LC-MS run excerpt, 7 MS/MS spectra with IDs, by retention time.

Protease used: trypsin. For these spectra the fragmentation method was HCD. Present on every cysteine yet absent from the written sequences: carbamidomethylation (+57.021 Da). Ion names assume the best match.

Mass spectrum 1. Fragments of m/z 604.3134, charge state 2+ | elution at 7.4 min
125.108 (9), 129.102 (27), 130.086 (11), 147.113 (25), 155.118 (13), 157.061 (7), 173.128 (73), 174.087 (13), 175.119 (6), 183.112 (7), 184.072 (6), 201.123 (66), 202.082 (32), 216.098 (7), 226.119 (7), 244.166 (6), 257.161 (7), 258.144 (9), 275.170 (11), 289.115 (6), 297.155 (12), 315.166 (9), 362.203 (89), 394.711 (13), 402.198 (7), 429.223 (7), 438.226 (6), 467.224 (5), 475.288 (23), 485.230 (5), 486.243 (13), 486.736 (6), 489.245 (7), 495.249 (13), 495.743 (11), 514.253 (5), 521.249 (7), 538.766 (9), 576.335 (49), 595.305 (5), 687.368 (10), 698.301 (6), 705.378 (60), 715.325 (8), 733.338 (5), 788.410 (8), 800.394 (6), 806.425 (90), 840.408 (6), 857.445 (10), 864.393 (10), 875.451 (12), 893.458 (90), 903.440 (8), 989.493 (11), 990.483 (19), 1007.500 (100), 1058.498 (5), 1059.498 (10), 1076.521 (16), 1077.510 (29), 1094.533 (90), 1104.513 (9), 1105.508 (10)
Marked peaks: y1-H2O at 129.10; y1-NH3 at 130.09; y1 at 147.11; a2 at 173.13; internal-SN-CO at 174.09; b2-H2O at 183.11; internal-SN-H2O at 184.07; b2 at 201.12; internal-SN at 202.08; internal-SQ at 216.10; y2-H2O at 257.16; y2-NH3 at 258.14; y2 at 275.17; internal-SNS at 289.12; b3-H2O at 297.16; b3 at 315.17; y3 at 362.20; y7-H2O++ at 394.71; b4 at 402.20; y8-H2O++ at 438.23; y4 at 475.29; y9-H2O++ at 495.25; y9-NH3++ at 495.74; y10-H2O++ at 538.77; y5 at 576.34; prec-H2O++ at 595.31; y6-H2O at 687.37; y6 at 705.38; b7-H2O at 715.33; b7 at 733.34; y7-H2O at 788.41; y7 at 806.43; y8-H2O at 875.45; y8 at 893.46; y9-H2O at 989.49; y9-NH3 at 990.48; y9 at 1007.50; y10-H2O at 1076.52; y10-NH3 at 1077.51; y10 at 1094.53
Candidates, best first: {"LSNSTETISQK": "99%"}
Modified residues: none; Chemical formula: C49H86N14O21; Precursor mass error: +2.5 ppm; Residues whose order the peaks leave open: none

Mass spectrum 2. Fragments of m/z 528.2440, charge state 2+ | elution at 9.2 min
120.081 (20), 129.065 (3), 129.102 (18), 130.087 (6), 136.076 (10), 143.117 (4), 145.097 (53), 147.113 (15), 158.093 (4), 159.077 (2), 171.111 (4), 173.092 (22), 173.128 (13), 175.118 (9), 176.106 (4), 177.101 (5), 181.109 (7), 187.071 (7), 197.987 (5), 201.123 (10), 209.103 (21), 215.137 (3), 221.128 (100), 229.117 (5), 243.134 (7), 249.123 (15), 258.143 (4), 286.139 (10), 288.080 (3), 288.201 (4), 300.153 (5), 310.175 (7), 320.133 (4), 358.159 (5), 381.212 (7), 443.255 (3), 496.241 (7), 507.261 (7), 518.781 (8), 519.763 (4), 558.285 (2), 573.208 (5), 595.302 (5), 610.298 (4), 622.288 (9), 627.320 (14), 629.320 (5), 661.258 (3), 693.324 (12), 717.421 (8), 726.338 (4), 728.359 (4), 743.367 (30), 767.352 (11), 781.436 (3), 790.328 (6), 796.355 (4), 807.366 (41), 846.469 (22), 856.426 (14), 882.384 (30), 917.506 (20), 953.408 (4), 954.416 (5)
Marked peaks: F immonium at 120.08; y1-H2O at 129.10; y1-NH3 at 130.09; y1 at 147.11; a2 at 221.13; b2 at 249.12; y4 at 507.26; y5-CH4SO at 558.29; y5 at 622.29; y6 at 693.32; y7-CH4SO at 743.37; y7 at 807.37
Candidates, best first: {"TFNADM(ox)NVK": "99%"}
Modified residues: oxidation on M6; Chemical formula: C44H70N12O16S; Precursor mass error: -1.8 ppm; Residues whose order the peaks leave open: T1-F2, M6-V8

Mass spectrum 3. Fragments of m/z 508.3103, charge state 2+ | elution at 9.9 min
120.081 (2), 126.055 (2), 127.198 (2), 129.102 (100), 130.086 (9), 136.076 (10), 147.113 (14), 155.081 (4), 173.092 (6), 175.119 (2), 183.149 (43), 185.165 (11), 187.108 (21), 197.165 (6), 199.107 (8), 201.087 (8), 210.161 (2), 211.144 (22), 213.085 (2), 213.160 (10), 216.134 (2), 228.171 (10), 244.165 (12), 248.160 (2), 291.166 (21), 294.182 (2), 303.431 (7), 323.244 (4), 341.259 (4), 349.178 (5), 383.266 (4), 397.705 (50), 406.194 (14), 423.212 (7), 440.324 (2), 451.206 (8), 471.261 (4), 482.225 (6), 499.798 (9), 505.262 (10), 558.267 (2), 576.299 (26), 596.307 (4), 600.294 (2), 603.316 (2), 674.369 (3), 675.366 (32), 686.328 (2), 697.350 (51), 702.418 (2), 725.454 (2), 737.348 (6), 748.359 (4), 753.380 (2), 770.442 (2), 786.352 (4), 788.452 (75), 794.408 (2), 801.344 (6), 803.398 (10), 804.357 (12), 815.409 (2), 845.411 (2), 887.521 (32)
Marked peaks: y1-H2O at 129.10; y1-NH3 at 130.09; y1 at 147.11; b2-H2O at 210.16; b2-NH3 at 211.14; y2-H2O at 216.13; b2 at 228.17; y3 at 291.17; b3-H2O at 323.24; internal-VLVA at 383.27; y4 at 406.19; b4 at 440.32; prec-NH3++ at 499.80; y5 at 505.26; y6 at 576.30; y7 at 675.37; b7 at 725.45; y8-H2O at 770.44; y8 at 788.45; y9 at 887.52
Candidates, best first: {"KVLVAVDGSK": "99%"}
Modified residues: none; Chemical formula: C45H82N12O14; Precursor mass error: -1.3 ppm; Residues whose order the peaks leave open: G8-S9

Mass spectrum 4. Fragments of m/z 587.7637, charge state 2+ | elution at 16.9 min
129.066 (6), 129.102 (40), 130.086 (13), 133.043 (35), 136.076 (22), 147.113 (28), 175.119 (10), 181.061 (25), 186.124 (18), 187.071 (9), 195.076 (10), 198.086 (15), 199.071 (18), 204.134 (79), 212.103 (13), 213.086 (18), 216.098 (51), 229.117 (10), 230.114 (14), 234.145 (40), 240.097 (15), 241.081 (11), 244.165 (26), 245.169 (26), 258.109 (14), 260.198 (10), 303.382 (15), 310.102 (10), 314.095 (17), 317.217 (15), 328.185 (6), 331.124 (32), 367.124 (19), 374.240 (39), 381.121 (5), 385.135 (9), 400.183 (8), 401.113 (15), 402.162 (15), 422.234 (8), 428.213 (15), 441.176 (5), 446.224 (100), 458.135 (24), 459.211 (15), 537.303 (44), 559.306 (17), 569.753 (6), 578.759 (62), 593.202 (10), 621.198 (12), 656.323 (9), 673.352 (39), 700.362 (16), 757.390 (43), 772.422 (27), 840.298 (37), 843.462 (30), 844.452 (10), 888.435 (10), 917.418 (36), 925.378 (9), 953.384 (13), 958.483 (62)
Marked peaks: y1-H2O at 129.10; y1-NH3 at 130.09; C(cam) immonium at 133.04; Y immonium at 136.08; y1 at 147.11; y2-H2O at 186.12; y2 at 204.13; a2 at 230.11; b2-H2O at 240.10; b2-NH3 at 241.08; b2 at 258.11; y3 at 317.22; y4 at 374.24; internal-CGY at 381.12; b3-NH3 at 401.11; internal-GYYG at 441.18; b4-NH3 at 458.14; y8++ at 459.21; y5 at 537.30; prec-H2O++ at 578.76; b5-NH3 at 621.20; y6 at 700.36; y7 at 757.39; b7-H2O at 840.30; y8 at 917.42; b8-H2O at 953.38
Candidates, best first: {"QECGYYGIGK": "99%"}
Modified residues: only the fixed ones; Chemical formula: C51H75N13O17S; Precursor mass error: +0.3 ppm; Residues whose order the peaks leave open: Q1-E2

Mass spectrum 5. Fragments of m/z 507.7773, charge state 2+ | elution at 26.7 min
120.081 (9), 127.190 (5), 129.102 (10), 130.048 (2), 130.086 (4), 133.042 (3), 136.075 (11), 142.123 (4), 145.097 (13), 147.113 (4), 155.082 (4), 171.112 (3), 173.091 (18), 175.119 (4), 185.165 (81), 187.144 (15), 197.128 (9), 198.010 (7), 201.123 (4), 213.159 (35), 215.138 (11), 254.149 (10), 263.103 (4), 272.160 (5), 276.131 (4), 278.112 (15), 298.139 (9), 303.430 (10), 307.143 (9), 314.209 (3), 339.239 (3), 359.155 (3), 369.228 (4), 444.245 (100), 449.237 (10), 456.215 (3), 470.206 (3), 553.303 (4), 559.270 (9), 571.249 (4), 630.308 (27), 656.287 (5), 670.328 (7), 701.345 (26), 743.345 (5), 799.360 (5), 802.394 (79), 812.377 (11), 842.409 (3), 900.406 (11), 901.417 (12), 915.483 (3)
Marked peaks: y1-H2O at 129.10; y1-NH3 at 130.09; internal-TA-CO at 145.10; y1 at 147.11; internal-TA-H2O at 155.08; internal-TA at 173.09; a2 at 185.17; internal-LT-CO at 187.14; internal-LT-H2O at 197.13; b2 at 213.16; internal-LT at 215.14; internal-PAE at 298.14; y6-NH3++ at 307.14; b3 at 314.21; internal-TAAD at 359.16; y4 at 444.25; y9-H2O++ at 449.24; b6-H2O at 553.30; y5 at 559.27; y6 at 630.31; y7 at 701.35; y8 at 802.39; y9 at 915.48
Candidates, best first: {"VLTAADPAEK": "99%"}
Modified residues: none; Chemical formula: C44H75N11O16; Precursor mass error: +0.7 ppm; Residues whose order the peaks leave open: P7-E9

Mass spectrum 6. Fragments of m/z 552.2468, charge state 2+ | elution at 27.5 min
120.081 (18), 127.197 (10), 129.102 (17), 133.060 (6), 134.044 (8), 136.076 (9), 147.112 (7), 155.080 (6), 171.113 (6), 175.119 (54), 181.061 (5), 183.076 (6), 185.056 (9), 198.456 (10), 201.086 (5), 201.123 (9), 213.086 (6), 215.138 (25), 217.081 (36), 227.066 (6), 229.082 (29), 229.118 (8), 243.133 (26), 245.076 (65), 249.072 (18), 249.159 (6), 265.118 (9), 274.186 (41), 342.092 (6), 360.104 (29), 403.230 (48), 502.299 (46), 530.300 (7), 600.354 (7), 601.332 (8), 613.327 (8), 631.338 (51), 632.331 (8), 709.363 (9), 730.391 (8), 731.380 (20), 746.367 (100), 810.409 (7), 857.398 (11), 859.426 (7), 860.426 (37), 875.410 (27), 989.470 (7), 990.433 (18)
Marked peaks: y1 at 175.12; a2 at 201.09; internal-EV-CO at 201.12; internal-DE-CO at 217.08; internal-DE-H2O at 227.07; b2 at 229.08; internal-EV at 229.12; internal-DE at 245.08; y2 at 274.19; internal-DED-H2O at 342.09; internal-DED at 360.10; y3 at 403.23; y4 at 502.30; y5-H2O at 613.33; y5 at 631.34; y6 at 746.37; y7-H2O at 857.40; y7 at 875.41; y8 at 990.43
Candidates, best first: {"(ac)-ADEDEVEVR": "99%"}
Modified residues: acetylation on the N-terminus; Chemical formula: C44H70N12O21; Precursor mass error: +1.1 ppm; Residues whose order the peaks leave open: none

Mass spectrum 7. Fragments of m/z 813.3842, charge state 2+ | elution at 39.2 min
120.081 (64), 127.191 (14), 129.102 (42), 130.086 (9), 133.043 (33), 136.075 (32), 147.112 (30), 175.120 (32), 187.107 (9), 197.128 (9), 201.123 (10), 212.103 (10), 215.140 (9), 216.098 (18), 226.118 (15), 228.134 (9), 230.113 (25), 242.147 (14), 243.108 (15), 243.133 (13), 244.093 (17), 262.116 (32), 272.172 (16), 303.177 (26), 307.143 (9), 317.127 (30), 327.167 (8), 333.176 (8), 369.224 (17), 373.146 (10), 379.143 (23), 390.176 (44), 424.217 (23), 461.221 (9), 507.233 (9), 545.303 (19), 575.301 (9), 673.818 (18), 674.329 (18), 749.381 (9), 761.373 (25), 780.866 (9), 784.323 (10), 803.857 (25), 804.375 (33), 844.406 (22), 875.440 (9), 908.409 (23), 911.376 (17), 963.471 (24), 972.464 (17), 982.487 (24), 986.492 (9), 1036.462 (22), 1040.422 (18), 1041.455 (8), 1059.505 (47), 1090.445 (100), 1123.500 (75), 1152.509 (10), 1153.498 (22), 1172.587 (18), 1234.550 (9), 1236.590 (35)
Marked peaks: F immonium at 120.08; y1 at 175.12; b2 at 262.12; y2 at 303.18; b3-NH3 at 373.15; b3 at 390.18; y4 at 545.30; y11-H2O++ at 673.82; y6 at 761.37; prec-H2O++ at 804.38; y7 at 908.41; y8 at 1036.46; y9-CH4SO at 1059.51; y9 at 1123.50; y10-CH4SO at 1172.59; y10 at 1236.59
Candidates, best first: {"FNQLSQM(ox)SELEQR": "99%"}
Modified residues: oxidation on M7; Chemical formula: C67H108N20O25S; Precursor mass error: +1.4 ppm; Residues whose order the peaks leave open: F1-N2, S8-E9, L10-E11